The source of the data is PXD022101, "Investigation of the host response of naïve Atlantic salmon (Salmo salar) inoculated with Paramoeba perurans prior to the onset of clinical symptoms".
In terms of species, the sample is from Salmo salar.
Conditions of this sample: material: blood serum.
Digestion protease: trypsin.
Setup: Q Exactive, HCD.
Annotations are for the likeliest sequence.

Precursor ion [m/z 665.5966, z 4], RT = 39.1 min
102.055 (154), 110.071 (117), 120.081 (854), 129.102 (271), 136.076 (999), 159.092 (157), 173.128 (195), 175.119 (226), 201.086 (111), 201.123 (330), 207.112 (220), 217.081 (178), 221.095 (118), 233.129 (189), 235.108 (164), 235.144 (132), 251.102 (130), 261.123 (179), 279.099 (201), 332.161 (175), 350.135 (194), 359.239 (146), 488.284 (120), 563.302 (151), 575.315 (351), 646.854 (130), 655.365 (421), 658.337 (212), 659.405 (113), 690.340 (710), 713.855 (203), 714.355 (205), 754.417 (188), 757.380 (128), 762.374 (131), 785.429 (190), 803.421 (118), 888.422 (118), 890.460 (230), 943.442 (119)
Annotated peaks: 175.119: y(1) +R | 359.239: y(3) +AL | 488.284: y(4) +E | 575.315: y(5) +S | 690.340: y(6) +D | 803.421: y(7) +L | 890.460: y(8) +S | 754.417: b(6) | 563.302: b(9)(2+) +KQD | 655.365: b(11)(2+) +LA | 785.429: b(13)(2+) +PY | 646.854: b(11)-NH3(2+) | 173.128: int(SL-CO) | 201.086: int(AE) | 201.123: int(SL) | 207.112: int(YA-CO) | 217.081: int(ES) | 233.129: int(PY-CO) | 235.108: int(YA) | 261.123: int(PY) | 332.161: int(APY) | 102.055: imm E | 136.076: imm Y
Peptide call: QRVEQLKQDLAPYAESLDSEALR
Confidence: secure, 99%
Modified residues: none | Molecular formula: C114H187N33O40 | Calculated monoisotopic mass: 2658.3613 Da | Precursor mass error: -1.5 ppm | Bonds covered: 11 of 22 | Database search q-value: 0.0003 | Precursor neutral mass: 2658.357 Da